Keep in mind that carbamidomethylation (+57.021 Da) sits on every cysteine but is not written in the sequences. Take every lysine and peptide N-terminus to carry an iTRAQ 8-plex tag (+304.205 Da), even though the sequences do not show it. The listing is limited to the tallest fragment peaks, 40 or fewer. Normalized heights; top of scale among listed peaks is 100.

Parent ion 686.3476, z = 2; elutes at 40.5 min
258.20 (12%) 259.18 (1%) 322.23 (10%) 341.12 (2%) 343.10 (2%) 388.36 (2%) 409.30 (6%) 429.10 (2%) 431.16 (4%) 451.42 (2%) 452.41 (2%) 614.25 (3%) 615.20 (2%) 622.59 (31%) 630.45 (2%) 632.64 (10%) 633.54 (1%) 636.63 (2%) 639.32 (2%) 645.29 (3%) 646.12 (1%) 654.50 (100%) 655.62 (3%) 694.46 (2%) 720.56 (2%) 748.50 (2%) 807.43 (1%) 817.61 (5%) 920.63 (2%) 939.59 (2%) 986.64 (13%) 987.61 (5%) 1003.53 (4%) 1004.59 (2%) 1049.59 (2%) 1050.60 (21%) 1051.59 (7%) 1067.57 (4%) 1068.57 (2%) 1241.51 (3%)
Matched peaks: [(322.23, "y2 +M[+15.9949]R"), (920.63, "y7"), (452.41, "b1 +M[+15.9949]"), (694.46, "b3 +LE"), (1050.60, "b6 +QLD"), (1051.59, "b6 isotope")]
Likeliest peptide: M[+15.9949]LEQLDM[+15.9949]R
ID confidence: 0.90
Chemical formula: C49[13C]7H98N15[15N]O19S2 | Intensity explained: 15% | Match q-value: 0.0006 | Precursor neutral mass: 1370.681 Da | Residues the ladder does not order: L2-E3, Q4-D6, M7-R8

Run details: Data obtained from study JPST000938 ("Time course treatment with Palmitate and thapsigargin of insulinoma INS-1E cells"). Source organism: Rattus rattus. Conditions of this sample: material: INS-1E insulinoma cells; strain: INS-1E. Enzyme: trypsin. Which instrument and fragmentation? LTQ Orbitrap Velos and CID. The fragment scans are low resolution (about ±0.5 m/z).